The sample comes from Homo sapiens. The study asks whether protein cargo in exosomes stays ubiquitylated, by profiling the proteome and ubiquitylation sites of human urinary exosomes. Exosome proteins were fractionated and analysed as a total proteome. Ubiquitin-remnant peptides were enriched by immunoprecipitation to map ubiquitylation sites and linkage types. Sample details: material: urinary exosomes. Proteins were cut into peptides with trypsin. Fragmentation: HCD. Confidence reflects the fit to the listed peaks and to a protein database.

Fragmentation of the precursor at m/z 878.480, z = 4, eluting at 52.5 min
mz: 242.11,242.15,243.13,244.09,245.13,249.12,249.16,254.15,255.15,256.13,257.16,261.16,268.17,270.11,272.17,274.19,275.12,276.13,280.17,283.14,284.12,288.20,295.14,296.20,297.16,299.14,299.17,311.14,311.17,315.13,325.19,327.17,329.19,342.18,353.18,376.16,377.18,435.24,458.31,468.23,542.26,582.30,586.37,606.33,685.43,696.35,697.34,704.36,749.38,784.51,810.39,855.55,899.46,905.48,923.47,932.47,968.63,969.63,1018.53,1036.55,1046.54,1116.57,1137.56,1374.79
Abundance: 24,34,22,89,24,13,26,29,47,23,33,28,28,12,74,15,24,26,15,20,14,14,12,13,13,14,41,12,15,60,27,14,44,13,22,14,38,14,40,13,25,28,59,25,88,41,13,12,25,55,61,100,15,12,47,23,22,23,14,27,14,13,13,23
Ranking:
1. NIDQAVTAALETRHHHTQIASTFIAVVQAIVR (90%)
Calculated monoisotopic mass: 3509.8855 Da
Intensity explained: 33%
Bond coverage: 9 of 31
Residues the ladder does not order: N1-A5, V6-I19, A20-F23, A29-I30, V31-R32
Matched peaks: 855.55 -> y8; 685.43 -> y6; 315.13 -> internal DQA; 586.37 -> y5; 784.51 -> y7; 299.17 -> internal QAV; 458.31 -> y4; 257.16 -> y2-17; 542.26 -> b5; 1374.79 -> y13; 969.63 -> y9 M+1; 968.63 -> y9; 274.19 -> y2; 1018.53 -> b28^3+